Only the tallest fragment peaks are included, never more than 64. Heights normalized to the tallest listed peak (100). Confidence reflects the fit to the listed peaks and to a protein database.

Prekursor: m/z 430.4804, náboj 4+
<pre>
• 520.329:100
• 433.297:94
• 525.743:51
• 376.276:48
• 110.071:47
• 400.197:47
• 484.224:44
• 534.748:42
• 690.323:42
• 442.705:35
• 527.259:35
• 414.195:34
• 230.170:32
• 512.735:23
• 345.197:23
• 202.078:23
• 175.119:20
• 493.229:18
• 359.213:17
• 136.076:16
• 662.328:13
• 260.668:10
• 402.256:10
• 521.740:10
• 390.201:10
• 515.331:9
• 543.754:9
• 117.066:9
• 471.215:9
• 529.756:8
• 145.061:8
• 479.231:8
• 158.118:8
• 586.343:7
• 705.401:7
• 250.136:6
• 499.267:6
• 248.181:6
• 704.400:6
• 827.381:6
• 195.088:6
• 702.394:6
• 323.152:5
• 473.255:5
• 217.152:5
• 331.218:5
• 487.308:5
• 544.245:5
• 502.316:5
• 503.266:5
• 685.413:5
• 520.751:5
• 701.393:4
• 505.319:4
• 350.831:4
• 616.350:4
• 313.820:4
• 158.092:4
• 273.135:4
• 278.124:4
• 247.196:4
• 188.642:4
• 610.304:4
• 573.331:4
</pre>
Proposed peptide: [+229.1629]-C[+57.0215]HYHGTTISGK[+229.1629]
Reliability: 99%
Modified residues: a TMT 6/10/11-plex tag on the N-terminus, carbamidomethylation on C1 and a TMT 6/10/11-plex tag on K11
Calculated mass: 1717.8976 Da
Share of listed intensity explained: 64%
Cleavages seen: 10 of 10
Residues the ladder does not order: none
Explained peaks: 520.329 [y3]; 433.297 [y2]; 376.276 [y1]; 110.071 [H immonium]; 484.224 [b6-H2O 2+]; 534.748 [b7-H2O 2+]; 690.323 [b3]; 442.705 [b5 2+]; 527.259 [b2]; 414.195 [b4 2+]; 230.170 [cleaved tag]; 493.229 [b6 2+]; 136.076 [Y immonium]; 662.328 [a3]; 260.668 [y3 2+]; 390.201 [b1]; 543.754 [b7 2+]; 117.066 [SG-CO internal]; 145.061 [SG internal]; 499.267 [a2]; 827.381 [b4]; 195.088 [HG internal]; 217.152 [y2 2+]; 502.316 [y3-H2O]; 188.642 [y1 2+]

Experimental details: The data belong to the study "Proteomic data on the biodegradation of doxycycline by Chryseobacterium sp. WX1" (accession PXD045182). Material from Chryseobacterium sp. P567 was analysed. Sample conditions: strain: WX1; material: cells; time: 24 h; medium: doxycycline degradation medium. The digest was prepared with trypsin. Fragmentation was carried out by HCD, with Orbitrap Exploris 480 as the instrument.